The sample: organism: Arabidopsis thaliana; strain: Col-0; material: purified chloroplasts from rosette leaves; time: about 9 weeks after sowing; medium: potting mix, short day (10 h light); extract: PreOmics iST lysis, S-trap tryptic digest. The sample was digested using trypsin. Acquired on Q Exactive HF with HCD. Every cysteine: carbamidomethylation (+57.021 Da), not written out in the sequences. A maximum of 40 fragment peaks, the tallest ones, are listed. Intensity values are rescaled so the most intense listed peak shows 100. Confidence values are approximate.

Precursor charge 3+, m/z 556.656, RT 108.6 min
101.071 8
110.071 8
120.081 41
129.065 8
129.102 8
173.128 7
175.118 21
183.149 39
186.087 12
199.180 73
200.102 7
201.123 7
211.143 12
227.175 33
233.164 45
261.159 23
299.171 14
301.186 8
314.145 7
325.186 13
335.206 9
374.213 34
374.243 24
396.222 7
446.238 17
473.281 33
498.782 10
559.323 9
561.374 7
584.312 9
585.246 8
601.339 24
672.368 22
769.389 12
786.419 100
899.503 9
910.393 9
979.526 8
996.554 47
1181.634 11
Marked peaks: y1 +R at 175.118 | y3 +AQ at 374.213 | y4 +V at 473.281 | y5 +Q at 601.339 | y7 +NA at 786.419 | y8 +I at 899.503 | y9 +P at 996.554 | y9++ at 498.782 | y11 +GQ at 1181.634 | b2 +II at 227.175 | b3 +F at 374.243 | y5-NH3 at 584.312 | y7-NH3 at 769.389 | y9-NH3 at 979.526 | a2 at 199.180 | internal PI-CO at 183.149 | internal GQ at 186.087 | internal AQ at 200.102 | internal PI at 211.143 | internal IF-CO at 233.164 | internal IF at 261.159 | internal IGQ at 299.171 | internal NAQ at 314.145 | internal PIN at 325.186 | internal IGQP at 396.222 | internal FIGQ at 446.238 | Imm-Q at 101.071 | Imm-F at 120.081
Shortlist:
- IIFIGQPINAQVAQR (prob. 99%)
PTMs: none | Theoretical neutral mass: 1666.9519 Da | Bond coverage: 10 of 14 | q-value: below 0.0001 | Precursor neutral mass: 1666.946 Da | Residues the ladder does not order: G5-Q6, N9-A10, A13-Q14